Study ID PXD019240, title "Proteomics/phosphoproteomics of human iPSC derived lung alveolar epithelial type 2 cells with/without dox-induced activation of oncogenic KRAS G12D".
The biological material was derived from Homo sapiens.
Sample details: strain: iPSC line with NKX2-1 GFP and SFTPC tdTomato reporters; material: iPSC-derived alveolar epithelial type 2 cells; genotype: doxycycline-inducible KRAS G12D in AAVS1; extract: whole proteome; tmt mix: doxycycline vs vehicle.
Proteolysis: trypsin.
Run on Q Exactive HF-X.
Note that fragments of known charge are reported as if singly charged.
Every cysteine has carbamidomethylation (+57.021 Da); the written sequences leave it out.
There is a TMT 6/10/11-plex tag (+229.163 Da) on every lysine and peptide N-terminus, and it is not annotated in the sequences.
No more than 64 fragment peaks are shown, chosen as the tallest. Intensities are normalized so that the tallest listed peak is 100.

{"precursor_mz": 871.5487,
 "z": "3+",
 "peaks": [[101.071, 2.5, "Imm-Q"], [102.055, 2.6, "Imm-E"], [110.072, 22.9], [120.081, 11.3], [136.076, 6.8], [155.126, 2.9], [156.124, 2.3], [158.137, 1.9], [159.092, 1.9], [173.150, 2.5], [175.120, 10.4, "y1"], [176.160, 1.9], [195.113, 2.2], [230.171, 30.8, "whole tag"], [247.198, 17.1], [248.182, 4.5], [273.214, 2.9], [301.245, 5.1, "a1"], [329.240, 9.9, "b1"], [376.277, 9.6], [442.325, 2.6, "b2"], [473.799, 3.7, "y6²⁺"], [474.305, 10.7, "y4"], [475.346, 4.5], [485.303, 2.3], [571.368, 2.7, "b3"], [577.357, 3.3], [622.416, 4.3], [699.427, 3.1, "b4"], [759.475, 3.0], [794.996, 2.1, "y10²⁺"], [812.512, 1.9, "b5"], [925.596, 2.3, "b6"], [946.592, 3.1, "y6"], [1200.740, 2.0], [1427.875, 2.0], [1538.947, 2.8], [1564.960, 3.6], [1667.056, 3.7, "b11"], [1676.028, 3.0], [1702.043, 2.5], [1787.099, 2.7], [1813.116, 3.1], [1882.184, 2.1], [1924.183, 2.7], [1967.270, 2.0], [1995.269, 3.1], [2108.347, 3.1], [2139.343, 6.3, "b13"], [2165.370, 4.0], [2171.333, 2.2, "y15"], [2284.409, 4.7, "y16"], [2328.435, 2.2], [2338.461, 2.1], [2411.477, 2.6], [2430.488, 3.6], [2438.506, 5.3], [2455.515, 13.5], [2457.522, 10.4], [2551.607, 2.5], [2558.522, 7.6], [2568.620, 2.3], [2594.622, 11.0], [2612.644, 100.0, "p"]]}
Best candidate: VIEQLLVGLKDKDTVVR
Assignment confidence: 99%
Other possibilities: none
Modified residues: only the fixed ones | Molecular formula: C110[13C]12H213N26[15N]3O32 | Monoisotopic mass: 2611.6245 Da | Mass error: -0.1 ppm | Explained intensity: 50% | From protein: Tubulin-specific chaperone D (TBCD, Q9BTW9) | Residues: 361-377 | Species: Homo sapiens | Residues the ladder does not order: G8-D11, K12-D13, T14-V16